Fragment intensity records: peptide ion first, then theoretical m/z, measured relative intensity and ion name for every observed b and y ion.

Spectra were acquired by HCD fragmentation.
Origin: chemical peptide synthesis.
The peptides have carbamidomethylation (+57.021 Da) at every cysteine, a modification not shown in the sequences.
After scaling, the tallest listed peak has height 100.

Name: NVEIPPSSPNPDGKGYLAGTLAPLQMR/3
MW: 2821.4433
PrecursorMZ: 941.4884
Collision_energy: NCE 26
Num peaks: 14
175.119 13 y1+
214.119 52 b2+
343.161 84 b3+
456.245 12 b4+
553.298 4 b5+
644.355 9 y5+
715.392 7 y6+
921.468 6 b9+
986.545 13 y9+
1035.510 4 b10+
1057.582 8 y10+
1135.583 10 y22++
1184.110 100 y23++
1390.751 6 y13+

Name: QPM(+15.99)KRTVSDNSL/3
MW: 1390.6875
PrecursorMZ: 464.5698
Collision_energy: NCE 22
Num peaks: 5
132.102 66 y1+
219.134 31 y2+
530.266 16 b9++
587.288 53 b10++
630.804 100 b11++

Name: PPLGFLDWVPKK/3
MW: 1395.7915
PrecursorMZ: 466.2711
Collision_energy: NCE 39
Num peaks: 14
147.113 23 y1+
186.634 3 y3++
195.113 4 b2+
275.208 25 y2+
308.197 11 b3+
365.218 23 b4+
372.261 100 y3+
471.329 17 y4+
512.287 43 b5+
625.371 15 b6+
657.408 3 y5+
740.398 44 b7+
772.435 5 y6+
926.477 3 b8+

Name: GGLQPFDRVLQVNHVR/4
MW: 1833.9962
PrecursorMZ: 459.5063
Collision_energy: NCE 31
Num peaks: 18
115.050 5 b2+
175.119 16 y1+
206.127 3 y3++
228.134 17 b3+
263.148 5 y4++
274.187 5 y2+
312.682 2 y5++
411.246 16 y3+
412.570 2 y10+++
461.593 5 y11+++
493.944 100 y12+++
525.289 51 y4+
560.839 10 y9++
618.352 28 y10++
624.358 27 y5+
691.886 70 y11++
740.413 35 y12++
752.416 14 y6+

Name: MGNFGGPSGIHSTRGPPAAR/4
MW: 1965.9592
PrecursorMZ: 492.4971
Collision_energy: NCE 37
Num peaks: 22
175.119 25 y1+
189.069 23 b2+
303.112 28 b3+
350.525 12 y10+++
407.227 7 y12+++
413.238 3 y8++
414.246 7 y4+
436.237 8 y13+++
456.754 37 y9++
468.588 45 y14+++
487.595 23 y15+++
506.603 8 y16+++
511.299 7 y5+
525.284 68 y10++
568.320 13 y6+
581.826 20 y11++
610.336 64 y12++
653.852 100 y13++
702.379 58 y14++
730.889 55 y15++
759.400 85 y16++
832.934 8 y17++

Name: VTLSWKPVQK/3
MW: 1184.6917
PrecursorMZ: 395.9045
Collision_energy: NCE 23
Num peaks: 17
138.089 1 y2++
147.113 5 y1+
201.123 16 b2+
236.150 3 y4++
275.171 2 y2+
300.197 1 y5++
374.240 1 y3+
393.237 6 y6++
401.239 1 b4+
436.753 32 y7++
471.293 18 y4+
493.295 63 y8++
543.819 100 y9++
599.388 7 y5+
785.467 6 y6+
812.466 1 b7+
872.499 16 y7+

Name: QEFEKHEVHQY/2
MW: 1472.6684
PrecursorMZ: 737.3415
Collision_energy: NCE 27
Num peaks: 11
310.140 45 y2+
405.177 29 b3+
447.199 67 y3+
608.791 48 y9++
646.805 100 b10++
673.312 25 y10++
812.369 48 y6+
928.416 22 b7+
940.464 30 y7+
1027.484 30 b8+
1164.543 57 b9+

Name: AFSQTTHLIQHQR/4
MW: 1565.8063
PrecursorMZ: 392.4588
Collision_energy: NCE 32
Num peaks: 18
175.119 41 y1+
219.113 11 b2+
220.622 9 y3++
303.178 31 y2+
311.179 7 y7+++
344.861 6 y8+++
397.735 7 y6++
440.236 52 y3+
466.265 57 y7++
516.789 18 y8++
564.296 5 b10++
567.312 39 y9++
568.295 83 y4+
674.858 14 y11++
681.379 100 y5+
794.463 72 y6+
931.522 22 y7+
1032.570 6 y8+

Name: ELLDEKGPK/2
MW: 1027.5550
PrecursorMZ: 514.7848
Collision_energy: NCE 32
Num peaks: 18
147.113 5 y1+
243.134 33 b2+
244.166 9 y2+
279.666 3 y5++
301.187 36 y3+
337.179 8 y6++
356.218 1 b3+
393.721 39 y7++
429.282 20 y4+
450.263 16 y8++
471.245 1 b4+
558.325 35 y5+
600.288 1 b5+
673.352 93 y6+
785.404 1 b7+
786.436 100 y7+
882.457 2 b8+
899.520 4 y8+

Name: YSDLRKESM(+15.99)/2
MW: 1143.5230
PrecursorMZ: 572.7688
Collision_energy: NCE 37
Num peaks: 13
166.053 100 y1+
251.103 25 b2+
253.085 42 y2+
366.130 19 b3+
390.208 63 y6++
446.730 25 b7++
491.237 27 y8++
666.324 17 y5+
763.410 17 b6+
779.408 28 y6+
892.452 22 b7+
894.435 22 y7+
981.467 60 y8+

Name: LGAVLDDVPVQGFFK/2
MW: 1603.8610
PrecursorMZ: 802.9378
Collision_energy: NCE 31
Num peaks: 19
147.113 6 y1+
171.113 23 b2+
242.150 69 b3+
294.181 6 y2+
341.218 40 b4+
441.250 5 y3+
454.302 5 b5+
498.271 17 y4+
569.329 5 b6+
626.330 13 y5+
684.356 9 b7+
725.398 4 y6+
783.425 5 b8+
822.451 100 y7+
921.519 20 y8+
1036.546 21 y9+
1151.573 55 y10+
1264.657 54 y11+
1363.726 5 y12+

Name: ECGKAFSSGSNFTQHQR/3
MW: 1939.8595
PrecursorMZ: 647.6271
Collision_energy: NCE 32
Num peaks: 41
175.119 34 y1+
220.622 13 y3++
284.651 4 y4++
290.081 18 b2+
303.178 46 y2+
335.175 16 y5++
347.102 5 b3+
347.155 1 b6++
408.709 19 y6++
440.236 53 y3+
465.731 11 y7++
475.197 4 b4+
506.214 3 b10++
509.247 9 y8++
537.757 12 y9++
546.234 13 b5+
563.235 5 b11++
568.295 58 y4+
581.273 20 y10++
624.789 27 y11++
636.769 3 b12++
669.343 100 y5+
687.293 2 b13++
693.302 6 b6+
698.324 28 y12++
733.842 34 y13++
780.334 5 b7+
797.890 9 y14++
816.411 39 y6+
819.852 2 b15++
826.400 37 y15++
867.367 2 b8+
924.388 4 b9+
930.454 21 y7+
1011.420 6 b10+
1017.486 7 y8+
1074.508 10 y9+
1125.463 8 b11+
1161.540 8 y10+
1248.572 9 y11+
1395.640 3 y12+

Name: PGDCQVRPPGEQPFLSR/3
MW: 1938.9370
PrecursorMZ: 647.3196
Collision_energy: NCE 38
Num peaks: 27
155.081 27 b2+
175.119 39 y1+
262.151 5 y2+
270.108 22 b3+
310.182 6 y5++
375.235 5 y3+
407.187 4 b7++
430.139 5 b4+
522.303 7 y4+
558.198 7 b5+
564.296 14 y10++
597.272 10 b11++
619.356 33 y5+
642.346 13 y11++
661.301 9 b12++
691.881 15 y12++
747.415 18 y6+
755.910 14 y13++
813.367 6 b7+
835.925 46 y14++
876.457 4 y7+
893.439 24 y15++
921.949 100 y16++
933.479 6 y8+
1030.532 11 y9+
1127.584 33 y10+
1193.537 5 b11+

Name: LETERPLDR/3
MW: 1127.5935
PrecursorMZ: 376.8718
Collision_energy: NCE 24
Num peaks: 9
175.119 5 y1+
243.134 11 b2+
315.166 1 b5++
328.696 2 y5++
344.182 1 b3+
393.217 4 y6++
443.741 100 y7++
500.283 4 y4+
508.262 62 y8++